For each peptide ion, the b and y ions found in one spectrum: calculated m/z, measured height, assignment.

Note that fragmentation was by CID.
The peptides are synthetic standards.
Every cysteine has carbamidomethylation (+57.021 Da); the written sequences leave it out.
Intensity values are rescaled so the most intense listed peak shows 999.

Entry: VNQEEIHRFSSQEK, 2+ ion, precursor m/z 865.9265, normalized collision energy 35
276.155; 28 <y2>
342.177; 20 <b3>
404.214; 45 <y3>
441.227; 22 <y7 2+>
471.220; 75 <b4>
491.246; 88 <y4>
503.757; 29 <b8 2+>
566.299; 84 <y9 2+>
577.291; 18 <b9 2+>
578.278; 124 <y5>
600.262; 52 <b5>
620.807; 41 <b10 2+>
630.820; 99 <y10 2+>
664.323; 62 <b11 2+>
695.341; 86 <y11 2+>
713.346; 56 <b6>
725.346; 259 <y6>
728.352; 236 <b12 2+>
759.371; 220 <y12 2+>
792.874; 999 <b13 2+>
816.392; 272 <y13 2+>
850.405; 301 <b7>
881.448; 380 <y7>
1006.506; 379 <b8>
1018.506; 394 <y8>
1131.591; 213 <y9>
1153.575; 180 <b9>
1240.607; 213 <b10>
1260.633; 216 <y10>
1327.639; 58 <b11>
1389.676; 100 <y11>
1455.698; 113 <b12>
1517.734; 12 <y12>
1584.740; 51 <b13>

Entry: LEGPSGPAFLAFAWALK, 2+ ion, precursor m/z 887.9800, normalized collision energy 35
260.197; 8 <y2>
300.155; 7 <b3>
331.234; 47 <y3>
397.208; 8 <b4>
460.274; 1 <y8 2+>
484.240; 16 <b5>
517.313; 65 <y4>
541.262; 36 <b6>
569.326; 2 <y10 2+>
588.350; 63 <y5>
617.853; 8 <y11 2+>
638.314; 3 <b7>
646.364; 11 <y12 2+>
689.880; 3 <y13 2+>
709.352; 34 <b8>
735.419; 101 <y6>
738.406; 270 <y14 2+>
766.917; 999 <y15 2+>
806.456; 139 <y7>
831.438; 33 <y16 2+>
856.420; 58 <b9>
919.540; 130 <y8>
969.504; 33 <b10>
1040.541; 32 <b11>
1066.608; 99 <y9>
1137.646; 17 <y10>
1187.609; 52 <b12>
1234.698; 243 <y11>
1258.647; 62 <b13>
1291.720; 120 <y12>
1378.752; 18 <y13>
1444.726; 35 <b14>
1475.805; 9 <y14>
1515.763; 21 <b15>
1532.826; 28 <y15>
1628.847; 21 <b16>
1661.869; 1 <y16>

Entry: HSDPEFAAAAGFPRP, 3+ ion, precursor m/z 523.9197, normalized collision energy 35
185.116; 7 <y3 2+>
219.093; 13 <b4 2+>
225.098; 4 <b2>
272.172; 22 <y2>
287.161; 4 <y5 2+>
322.679; 16 <y6 2+>
340.125; 8 <b3>
357.148; 13 <b6 2+>
358.198; 38 <y7 2+>
369.224; 256 <y3>
392.667; 169 <b7 2+>
393.716; 22 <y8 2+>
428.185; 380 <b8 2+>
429.235; 39 <y9 2+>
437.178; 64 <b4>
463.704; 762 <b9 2+>
499.222; 999 <b10 2+>
502.769; 135 <y10 2+>
516.293; 217 <y4>
566.221; 44 <b5>
573.314; 900 <y5>
601.267; 226 <b12 2+>
615.817; 15 <y12 2+>
644.352; 281 <y6>
649.794; 22 <b13 2+>
673.330; 18 <y13 2+>
713.289; 57 <b6>
715.389; 70 <y7>
727.844; 327 <b14 2+>
784.326; 49 <b7>
786.426; 31 <y8>
855.363; 58 <b8>
857.463; 10 <y9>
926.400; 31 <b9>
997.437; 1 <b10>
1004.531; 1 <y10>
1054.459; 23 <b11>

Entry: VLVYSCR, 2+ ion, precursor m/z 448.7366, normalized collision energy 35
175.119; 88 <y1>
213.160; 462 <b2>
293.126; 8 <y4 2+>
312.228; 174 <b3>
335.150; 61 <y2>
342.660; 139 <y5 2+>
399.202; 34 <y6 2+>
422.182; 200 <y3>
475.292; 50 <b4>
562.324; 19 <b5>
585.245; 576 <y4>
684.313; 999 <y5>
722.354; 27 <b6>
797.397; 36 <y6>

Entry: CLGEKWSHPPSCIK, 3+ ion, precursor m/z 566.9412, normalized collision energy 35
254.133; 9 <y4 2+>
260.197; 15 <y2>
274.122; 129 <b2>
302.660; 24 <y5 2+>
331.143; 68 <b3>
351.186; 604 <y6 2+>
387.684; 24 <b6 2+>
419.716; 31 <y7 2+>
420.228; 20 <y3>
431.200; 16 <b7 2+>
460.186; 97 <b4>
463.232; 40 <y8 2+>
499.729; 222 <b8 2+>
507.260; 39 <y4>
548.256; 258 <b9 2+>
556.271; 153 <y9 2+>
588.281; 26 <b5>
596.782; 21 <b10 2+>
604.312; 235 <y5>
620.319; 125 <y10 2+>
640.298; 36 <b11 2+>
701.365; 450 <y6>
713.351; 999 <y12 2+>
720.313; 41 <b12 2+>
769.893; 33 <y13 2+>
774.360; 15 <b6>
776.855; 44 <b13 2+>
838.424; 15 <y7>
861.392; 32 <b7>
925.456; 9 <y8>
998.451; 213 <b8>
1111.535; 4 <y9>
1279.589; 11 <b11>

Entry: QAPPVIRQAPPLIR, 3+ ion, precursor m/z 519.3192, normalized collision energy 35
175.119; 5 <y1>
200.103; 45 <b2>
201.147; 5 <y3 2+>
249.674; 11 <y4 2+>
288.203; 4 <y2>
297.156; 6 <b3>
298.200; 265 <y5 2+>
333.719; 6 <y6 2+>
381.735; 46 <b7 2+>
394.208; 1 <b4>
397.748; 13 <y7 2+>
401.287; 4 <y3>
475.798; 250 <y8 2+>
481.283; 10 <b9 2+>
493.277; 8 <b5>
498.340; 101 <y4>
532.340; 206 <y9 2+>
581.875; 45 <y10 2+>
595.393; 626 <y5>
606.361; 3 <b6>
630.401; 197 <y11 2+>
634.877; 4 <b12 2+>
666.430; 28 <y6>
678.927; 999 <y12 2+>
691.419; 1 <b13 2+>
714.446; 14 <y13 2+>
762.462; 5 <b7>
794.488; 13 <y7>
890.521; 1 <b8>
961.558; 1 <b9>

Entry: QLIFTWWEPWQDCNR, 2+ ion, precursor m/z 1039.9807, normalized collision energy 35
355.234; 30 <b3>
449.193; 32 <y3>
488.209; 5 <y7 2+>
502.302; 18 <b4>
564.219; 76 <y4>
603.350; 26 <b5>
645.770; 1 <y9 2+>
692.278; 53 <y5>
738.809; 22 <y10 2+>
789.333; 74 <y11 2+>
789.429; 74 <b6>
862.867; 53 <y12 2+>
878.357; 22 <y6>
919.409; 61 <y13 2+>
975.410; 999 <y7>
975.509; 999 <b7>
1104.453; 570 <y8>
1104.551; 570 <b8>
1201.604; 7 <b9>
1290.532; 346 <y9>
1387.683; 15 <b10>
1476.611; 127 <y10>
1515.742; 34 <b11>
1577.659; 62 <y11>
1630.769; 15 <b12>
1724.727; 57 <y12>
1837.812; 13 <y13>
1904.842; 5 <b14>

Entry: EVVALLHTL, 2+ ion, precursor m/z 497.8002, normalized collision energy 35
229.118; 108 <b2>
233.150; 85 <y2>
242.150; 4 <y4 2+>
298.692; 14 <y5 2+>
328.187; 66 <b3>
334.211; 22 <y6 2+>
370.208; 315 <y3>
383.745; 214 <y7 2+>
399.224; 74 <b4>
432.253; 137 <b8 2+>
483.293; 999 <y4>
512.308; 94 <b5>
596.377; 705 <y5>
625.392; 84 <b6>
667.414; 398 <y6>
762.451; 74 <b7>
766.482; 256 <y7>
863.499; 69 <b8>
865.551; 4 <y8>

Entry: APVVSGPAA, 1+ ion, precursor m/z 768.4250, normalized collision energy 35
258.145; 230 <y3>
268.166; 115 <b3>
315.166; 173 <y4>
367.234; 403 <b4>
402.198; 675 <y5>
454.266; 469 <b5>
501.267; 789 <y6>
511.287; 837 <b6>
600.335; 70 <y7>
608.340; 119 <b7>
679.377; 999 <b8>
697.388; 114 <y8>